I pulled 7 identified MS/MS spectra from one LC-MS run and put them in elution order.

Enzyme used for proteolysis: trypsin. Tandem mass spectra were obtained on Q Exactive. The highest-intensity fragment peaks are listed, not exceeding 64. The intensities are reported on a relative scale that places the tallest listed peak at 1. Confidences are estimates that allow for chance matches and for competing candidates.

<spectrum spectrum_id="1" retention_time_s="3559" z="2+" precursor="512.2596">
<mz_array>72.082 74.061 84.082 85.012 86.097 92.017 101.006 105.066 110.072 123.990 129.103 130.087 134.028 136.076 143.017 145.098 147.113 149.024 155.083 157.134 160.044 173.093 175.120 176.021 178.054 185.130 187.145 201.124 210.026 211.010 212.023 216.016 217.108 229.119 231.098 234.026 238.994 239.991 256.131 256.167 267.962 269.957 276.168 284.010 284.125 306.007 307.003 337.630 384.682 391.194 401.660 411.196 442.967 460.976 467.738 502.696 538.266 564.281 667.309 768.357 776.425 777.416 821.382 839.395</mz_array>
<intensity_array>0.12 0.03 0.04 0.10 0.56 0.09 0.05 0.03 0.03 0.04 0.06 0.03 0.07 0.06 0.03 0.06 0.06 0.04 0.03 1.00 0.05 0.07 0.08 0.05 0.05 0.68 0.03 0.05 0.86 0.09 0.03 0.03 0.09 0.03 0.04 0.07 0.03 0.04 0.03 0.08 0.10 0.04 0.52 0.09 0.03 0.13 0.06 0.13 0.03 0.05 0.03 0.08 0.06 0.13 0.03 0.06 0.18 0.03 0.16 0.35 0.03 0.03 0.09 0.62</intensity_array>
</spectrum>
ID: ALATEFDTR
Certainty: confident, 99%
Mods: none
Mass error: +1.3 ppm
Assignments:
175.120: y1
276.168: y2
391.194: y3
538.266: y4
667.309: y5
768.357: y6
384.682: y6++
839.395: y7
185.130: b2
256.167: b3
821.382: y7-H2O
411.196: y7-H2O++
467.738: y8-H2O++
157.134: a2
145.098: int. AT-CO
155.083: int. AT-H2O
173.093: int. AT
231.098: int. TE
74.061: T immonium
86.097: L/I immonium

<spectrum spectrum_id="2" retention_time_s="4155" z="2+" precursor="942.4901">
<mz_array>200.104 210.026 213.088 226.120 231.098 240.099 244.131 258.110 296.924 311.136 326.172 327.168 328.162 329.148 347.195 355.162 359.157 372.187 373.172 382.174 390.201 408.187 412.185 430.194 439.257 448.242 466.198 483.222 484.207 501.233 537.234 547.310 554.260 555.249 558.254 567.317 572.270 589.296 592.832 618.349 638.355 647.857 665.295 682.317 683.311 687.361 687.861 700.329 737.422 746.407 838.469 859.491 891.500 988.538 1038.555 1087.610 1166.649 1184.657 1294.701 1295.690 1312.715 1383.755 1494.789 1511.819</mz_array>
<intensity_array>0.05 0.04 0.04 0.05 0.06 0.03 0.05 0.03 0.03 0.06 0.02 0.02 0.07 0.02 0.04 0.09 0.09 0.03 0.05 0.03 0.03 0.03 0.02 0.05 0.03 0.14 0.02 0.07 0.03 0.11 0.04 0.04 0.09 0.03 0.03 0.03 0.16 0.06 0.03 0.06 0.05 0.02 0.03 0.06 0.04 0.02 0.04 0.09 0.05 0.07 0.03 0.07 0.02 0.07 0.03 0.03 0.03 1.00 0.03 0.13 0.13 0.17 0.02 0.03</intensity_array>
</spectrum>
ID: AATEQAQPVEIQAVTAEK
Certainty: confident, 99%
Mods: none
Mass error: +1.1 ppm
Assignments:
347.195: y3
448.242: y4
547.310: y5
618.349: y6
746.407: y7
859.491: y8
988.538: y9
1087.610: y10
1184.657: y11
592.832: y11++
1312.715: y12
1383.755: y13
1511.819: y14
244.131: b3
373.172: b4
501.233: b5
572.270: b6
700.329: b7
1166.649: y11-H2O
1294.701: y12-H2O
1295.690: y12-NH3
647.857: y12-H2O++
1494.789: y14-NH3
226.120: b3-H2O
355.162: b4-H2O
483.222: b5-H2O
484.207: b5-NH3
554.260: b6-H2O
555.249: b6-NH3
682.317: b7-H2O
200.104: int. QA
213.088: int. TE-H2O
231.098: int. TE
240.099: int. EQ-H2O
258.110: int. EQ
311.136: int. EQA-H2O
326.172: int. PVE
328.162: int. QAQ
329.148: int. EQA
359.157: int. TEQ
430.194: int. ATEQ
439.257: int. PVEI
567.317: int. PVEIQ
638.355: int. PVEIQA

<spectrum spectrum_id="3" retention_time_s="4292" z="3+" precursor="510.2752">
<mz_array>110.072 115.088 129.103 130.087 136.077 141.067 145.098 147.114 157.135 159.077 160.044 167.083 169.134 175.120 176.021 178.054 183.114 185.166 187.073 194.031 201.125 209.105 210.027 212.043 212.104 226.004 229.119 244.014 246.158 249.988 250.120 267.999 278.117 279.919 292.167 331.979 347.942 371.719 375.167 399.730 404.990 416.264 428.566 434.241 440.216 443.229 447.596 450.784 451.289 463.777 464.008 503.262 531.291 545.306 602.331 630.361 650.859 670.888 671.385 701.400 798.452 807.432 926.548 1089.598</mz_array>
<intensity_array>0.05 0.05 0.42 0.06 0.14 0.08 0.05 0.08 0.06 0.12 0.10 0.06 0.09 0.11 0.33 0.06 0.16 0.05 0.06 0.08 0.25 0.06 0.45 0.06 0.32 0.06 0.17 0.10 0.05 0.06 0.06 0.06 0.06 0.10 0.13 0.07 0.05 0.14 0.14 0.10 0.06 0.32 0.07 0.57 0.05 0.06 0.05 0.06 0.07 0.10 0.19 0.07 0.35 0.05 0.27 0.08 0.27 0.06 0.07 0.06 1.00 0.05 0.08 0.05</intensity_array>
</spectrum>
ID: LDPNYKPAVDGLAR
Certainty: confident, 99%
Mods: none
Mass error: -0.5 ppm
Assignments:
175.120: y1
246.158: y2
416.264: y4
531.291: y5
630.361: y6
701.400: y7
798.452: y8
399.730: y8++
926.548: y9
463.777: y9++
545.306: y10++
602.331: y11++
650.859: y12++
434.241: y12+++
229.119: b2
440.216: b4
201.125: a2
375.167: int. PNY
503.262: int. PNYK
136.077: Y immonium

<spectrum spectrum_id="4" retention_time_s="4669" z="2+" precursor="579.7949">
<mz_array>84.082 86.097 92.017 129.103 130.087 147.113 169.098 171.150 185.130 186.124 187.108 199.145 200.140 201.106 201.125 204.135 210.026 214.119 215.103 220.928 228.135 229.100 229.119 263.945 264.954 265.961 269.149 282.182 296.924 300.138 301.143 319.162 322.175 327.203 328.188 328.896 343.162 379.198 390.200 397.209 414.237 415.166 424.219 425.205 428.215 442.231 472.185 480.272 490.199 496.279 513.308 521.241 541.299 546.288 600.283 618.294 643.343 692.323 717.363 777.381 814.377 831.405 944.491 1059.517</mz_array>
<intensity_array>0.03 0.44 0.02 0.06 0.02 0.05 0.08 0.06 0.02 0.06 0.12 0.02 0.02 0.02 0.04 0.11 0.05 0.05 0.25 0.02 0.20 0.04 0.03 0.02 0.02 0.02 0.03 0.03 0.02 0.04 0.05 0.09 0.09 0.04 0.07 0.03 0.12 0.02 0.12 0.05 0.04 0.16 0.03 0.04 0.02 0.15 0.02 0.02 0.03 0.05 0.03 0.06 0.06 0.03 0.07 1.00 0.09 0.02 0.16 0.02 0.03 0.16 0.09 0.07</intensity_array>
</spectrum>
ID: VDLNVPMADGK
Certainty: confident, 99%
Mods: none
Mass error: +0.2 ppm
Assignments:
147.113: y1
204.135: y2
319.162: y3
390.200: y4
521.241: y5
618.294: y6
717.363: y7
831.405: y8
944.491: y9
1059.517: y10
215.103: b2
328.188: b3
442.231: b4
541.299: b5
129.103: y1-H2O
130.087: y1-NH3
186.124: y2-H2O
600.283: y6-H2O
814.377: y8-NH3
424.219: b4-H2O
425.205: b4-NH3
187.108: a2
414.237: a4
513.308: a5
200.140: int. LN-CO
201.106: int. PM-CO
201.125: int. DL-CO
214.119: int. NV
228.135: int. LN
229.100: int. PM
229.119: int. DL
300.138: int. PMA
327.203: int. LNV
343.162: int. DLN
415.166: int. PMAD
472.185: int. PMADG
84.082: K-NH3 immonium
86.097: L/I immonium

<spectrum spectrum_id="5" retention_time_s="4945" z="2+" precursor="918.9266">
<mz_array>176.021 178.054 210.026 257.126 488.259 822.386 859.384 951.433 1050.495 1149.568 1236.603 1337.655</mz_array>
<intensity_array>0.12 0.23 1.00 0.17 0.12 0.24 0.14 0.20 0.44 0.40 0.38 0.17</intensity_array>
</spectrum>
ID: AGQENTSVVEMEGNMIK
Certainty: probable, 90%
Mods: none
Mass error: -0.4 ppm
Assignments:
822.386: y7
951.433: y8
1050.495: y9
1149.568: y10
1236.603: y11
1337.655: y12
257.126: b3
488.259: y4-NH3

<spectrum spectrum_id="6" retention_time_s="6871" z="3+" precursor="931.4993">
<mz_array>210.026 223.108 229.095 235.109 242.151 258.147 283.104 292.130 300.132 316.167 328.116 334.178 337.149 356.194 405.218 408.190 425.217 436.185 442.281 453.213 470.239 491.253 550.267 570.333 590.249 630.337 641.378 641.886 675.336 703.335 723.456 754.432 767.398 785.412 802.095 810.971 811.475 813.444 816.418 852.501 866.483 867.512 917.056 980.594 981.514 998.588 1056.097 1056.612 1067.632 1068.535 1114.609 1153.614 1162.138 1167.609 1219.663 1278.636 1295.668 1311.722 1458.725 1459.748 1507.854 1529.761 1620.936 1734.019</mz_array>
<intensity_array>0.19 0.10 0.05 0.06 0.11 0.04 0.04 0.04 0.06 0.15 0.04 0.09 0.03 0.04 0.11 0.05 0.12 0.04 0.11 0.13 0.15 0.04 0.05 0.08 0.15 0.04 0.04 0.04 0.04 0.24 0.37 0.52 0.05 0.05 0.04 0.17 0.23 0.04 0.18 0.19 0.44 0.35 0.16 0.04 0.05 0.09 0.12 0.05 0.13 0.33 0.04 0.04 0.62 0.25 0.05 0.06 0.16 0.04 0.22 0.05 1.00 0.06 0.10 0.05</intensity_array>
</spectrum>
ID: AVANNPDDYVLLPETISKEPLAPAVR
Certainty: confident, 99%
Mods: none
Mass error: +0.2 ppm
Assignments:
442.281: y4
723.456: y7
852.501: y8
980.594: y9
1067.632: y10
641.378: y12++
1507.854: y14
754.432: y14++
1620.936: y15
810.971: y15++
1734.019: y16
867.512: y16++
917.056: y17++
998.588: y18++
1056.097: y19++
1162.138: y21++
242.151: b3
356.194: b4
470.239: b5
1153.614: y21-NH3++
453.213: b5-NH3
550.267: b6-NH3
1167.609: b22-NH3++
229.095: int. NN
258.147: int. KE
300.132: int. ANN
328.116: int. PDD
491.253: int. DYVL
590.249: int. PDDYV
703.335: int. PDDYVL
641.886: y12++ isotope
811.475: y15++ isotope

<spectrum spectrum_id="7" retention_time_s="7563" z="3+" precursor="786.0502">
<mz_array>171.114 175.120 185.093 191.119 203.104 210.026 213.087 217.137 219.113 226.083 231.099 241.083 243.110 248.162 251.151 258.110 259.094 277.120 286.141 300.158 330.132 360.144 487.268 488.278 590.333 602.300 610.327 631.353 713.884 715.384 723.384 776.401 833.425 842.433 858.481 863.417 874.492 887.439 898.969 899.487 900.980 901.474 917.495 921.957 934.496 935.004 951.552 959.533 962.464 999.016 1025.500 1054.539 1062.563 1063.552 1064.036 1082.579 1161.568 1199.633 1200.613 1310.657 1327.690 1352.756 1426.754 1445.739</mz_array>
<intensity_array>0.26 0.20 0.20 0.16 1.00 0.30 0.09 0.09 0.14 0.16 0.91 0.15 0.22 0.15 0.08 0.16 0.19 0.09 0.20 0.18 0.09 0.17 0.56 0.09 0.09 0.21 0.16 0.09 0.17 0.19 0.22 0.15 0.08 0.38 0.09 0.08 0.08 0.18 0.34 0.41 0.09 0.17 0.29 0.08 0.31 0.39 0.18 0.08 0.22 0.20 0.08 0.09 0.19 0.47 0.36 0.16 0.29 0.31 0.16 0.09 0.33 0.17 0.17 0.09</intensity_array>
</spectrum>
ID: TEEEALDAAVQHYLALDGPWK
Certainty: confident, 99%
Mods: none
Mass error: -4.0 ppm
Assignments:
487.268: y4
602.300: y5
715.384: y6
1062.563: y9
1199.633: y10
1327.690: y11
1426.754: y12
713.884: y12++
842.433: y15++
898.969: y16++
934.496: y17++
999.016: y18++
1063.552: y19++
231.099: b2
360.144: b3
1310.657: y11-NH3
776.401: y14-NH3++
833.425: y15-H2O++
1054.539: y19-H2O++
213.087: b2-H2O
203.104: a2
171.114: int. AV
241.083: int. EE-H2O
258.110: int. DAA
259.094: int. EE
286.141: int. LDG
300.158: int. ALD
330.132: int. EEA
935.004: y17++ isotope